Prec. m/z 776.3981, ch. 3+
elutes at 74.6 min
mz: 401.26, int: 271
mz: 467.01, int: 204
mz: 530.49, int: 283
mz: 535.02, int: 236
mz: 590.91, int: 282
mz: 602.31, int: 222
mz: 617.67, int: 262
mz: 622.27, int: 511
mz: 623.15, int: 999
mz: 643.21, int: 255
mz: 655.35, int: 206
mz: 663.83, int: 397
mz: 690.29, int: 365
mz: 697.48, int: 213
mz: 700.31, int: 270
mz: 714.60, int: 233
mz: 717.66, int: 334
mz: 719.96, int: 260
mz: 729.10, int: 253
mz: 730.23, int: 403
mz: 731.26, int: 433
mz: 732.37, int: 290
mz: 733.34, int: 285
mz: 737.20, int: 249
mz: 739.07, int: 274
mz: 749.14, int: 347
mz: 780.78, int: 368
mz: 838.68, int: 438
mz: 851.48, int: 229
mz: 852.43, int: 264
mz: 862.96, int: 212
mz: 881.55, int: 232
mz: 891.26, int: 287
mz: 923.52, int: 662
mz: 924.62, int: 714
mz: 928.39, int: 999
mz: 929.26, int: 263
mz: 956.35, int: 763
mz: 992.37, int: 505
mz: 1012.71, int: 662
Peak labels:
y4: 530.49
y12²⁺: 700.31
b14²⁺: 739.07
y7: 851.48
b18²⁺: 956.35
b19²⁺: 1012.71
Putative IDs:
1) IVISQDSDAVADYVASYIIER: 0.60

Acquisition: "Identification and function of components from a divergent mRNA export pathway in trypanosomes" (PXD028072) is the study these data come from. Source species: Trypanosoma cruzi Dm28c. Proteolysis was carried out with trypsin. Source instrument: LTQ Orbitrap XL ETD. The fragment scans are low resolution (about ±0.5 m/z).